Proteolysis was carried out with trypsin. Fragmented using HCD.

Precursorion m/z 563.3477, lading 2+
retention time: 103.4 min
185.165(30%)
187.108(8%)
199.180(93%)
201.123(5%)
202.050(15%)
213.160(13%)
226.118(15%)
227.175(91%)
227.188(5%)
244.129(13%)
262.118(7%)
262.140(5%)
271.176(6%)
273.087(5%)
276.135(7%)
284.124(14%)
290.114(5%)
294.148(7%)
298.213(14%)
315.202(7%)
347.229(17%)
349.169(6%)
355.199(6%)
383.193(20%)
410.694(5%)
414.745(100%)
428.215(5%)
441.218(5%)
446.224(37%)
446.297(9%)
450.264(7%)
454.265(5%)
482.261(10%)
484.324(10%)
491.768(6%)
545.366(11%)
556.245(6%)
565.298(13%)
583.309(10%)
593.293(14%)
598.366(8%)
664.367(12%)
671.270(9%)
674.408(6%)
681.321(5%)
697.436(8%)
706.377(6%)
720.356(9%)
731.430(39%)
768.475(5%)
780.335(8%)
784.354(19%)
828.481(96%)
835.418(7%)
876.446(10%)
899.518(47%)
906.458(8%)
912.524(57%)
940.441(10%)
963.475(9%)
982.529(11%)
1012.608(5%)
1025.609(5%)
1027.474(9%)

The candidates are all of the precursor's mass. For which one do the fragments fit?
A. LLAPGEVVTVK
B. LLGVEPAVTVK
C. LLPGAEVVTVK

Choice A (LLAPGEVVTVK). In terms of matched b and y ions, the counts are 12 for A, 6 for B and 8 for C.

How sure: 0.99
What each peak is: 347.229 y3 +TVK, 446.297 y4 +V, 545.366 y5 +V, 674.408 y6 +E, 731.430 y7 +G, 828.481 y8 +P, 414.745 y8²⁺, 899.518 y9 +A, 450.264 y9²⁺, 1012.608 y10 +L, 227.175 b2 +LL, 298.213 b3 +A, 199.180 a2, 201.123 int VT, 226.118 int APG, 284.124 int PGE, 383.193 int PGEV, 482.261 int PGEVV, 583.309 int PGEVVT
Another precursor seems to contribute: VSGVLDDFM(ox)K (2+, m/z 563.78): 187.108 b2, 244.129 b3, 294.148 y2, 441.218 y3, 556.245 y4, 671.270 y5, 784.354 y6, 940.441 y8, 1027.474 y9